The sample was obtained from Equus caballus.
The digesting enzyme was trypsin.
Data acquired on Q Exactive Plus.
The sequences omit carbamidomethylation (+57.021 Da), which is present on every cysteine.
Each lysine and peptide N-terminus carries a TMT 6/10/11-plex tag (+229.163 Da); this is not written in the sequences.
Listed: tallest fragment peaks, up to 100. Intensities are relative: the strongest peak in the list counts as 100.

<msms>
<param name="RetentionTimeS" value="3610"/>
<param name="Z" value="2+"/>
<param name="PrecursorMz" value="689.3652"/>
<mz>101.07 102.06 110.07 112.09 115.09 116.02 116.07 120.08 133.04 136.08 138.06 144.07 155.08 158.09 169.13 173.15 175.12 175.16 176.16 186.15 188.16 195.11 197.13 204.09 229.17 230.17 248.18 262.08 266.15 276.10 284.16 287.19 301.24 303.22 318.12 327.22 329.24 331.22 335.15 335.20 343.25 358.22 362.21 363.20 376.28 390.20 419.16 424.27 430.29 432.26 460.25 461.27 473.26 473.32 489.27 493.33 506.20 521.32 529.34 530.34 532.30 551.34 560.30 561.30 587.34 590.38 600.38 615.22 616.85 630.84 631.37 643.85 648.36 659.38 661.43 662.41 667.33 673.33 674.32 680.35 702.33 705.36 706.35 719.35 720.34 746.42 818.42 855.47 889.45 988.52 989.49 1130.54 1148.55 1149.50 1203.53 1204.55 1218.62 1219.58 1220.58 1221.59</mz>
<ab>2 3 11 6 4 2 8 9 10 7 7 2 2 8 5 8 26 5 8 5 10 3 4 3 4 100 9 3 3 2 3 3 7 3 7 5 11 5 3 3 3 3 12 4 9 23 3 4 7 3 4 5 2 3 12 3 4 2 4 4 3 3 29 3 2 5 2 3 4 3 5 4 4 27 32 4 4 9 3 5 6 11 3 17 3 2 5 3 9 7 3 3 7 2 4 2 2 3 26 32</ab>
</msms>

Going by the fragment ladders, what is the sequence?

Precursor m/z 689.3652 at 2+ works out to 1376.716 Da neutral mass.

y ladder (C-terminus first), start = water + proton (19.018):
y1 175.12: +156.10 = R
y2 335.15: +160.03 = C(+57.02)
y 719.35: +384.20 = an unassigned stretch
y 818.42: +99.07 = V
y 889.45: +71.03 = A
y 988.52: +99.07 = V
From the final y ion to the whole peptide (MH+): 389.20 = C(+57.02) with the terminal +229.16

b series, read from the N-terminus, beginning at a proton (1.007):
b1 390.20: +389.19 = C(+57.02) with the terminal +229.16
b2 489.27: +99.07 = V
b3 560.30: +71.03 = A
b4 659.38: +99.08 = V

Together the steps give CVAV{384.20}CR, with each open stretch written as its mass.

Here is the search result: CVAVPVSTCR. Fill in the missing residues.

384.20 Da is PVST, whose residues add up to 384.201.
Peptide mass: 1376.711 Da (calculated).

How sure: 0.99
Peak labels:
m/z 112.09: Imm-R-NH3
m/z 133.04: Imm-C(cam)
m/z 158.09: y1-NH3+
m/z 175.12: y1+
m/z 230.17: intact tag
m/z 266.15: internal-PVS-H2O
m/z 284.16: internal-PVS
m/z 318.12: y2-NH3+
m/z 335.15: y2+
m/z 362.21: a1+
m/z 390.20: b1+
m/z 461.27: a2+
m/z 489.27: b2+
m/z 506.20: y4-NH3+
m/z 560.30: b3+
m/z 659.38: b4+
m/z 702.33: y6-NH3+
m/z 719.35: y6+
m/z 818.42: y7+
m/z 889.45: y8+
m/z 988.52: y9+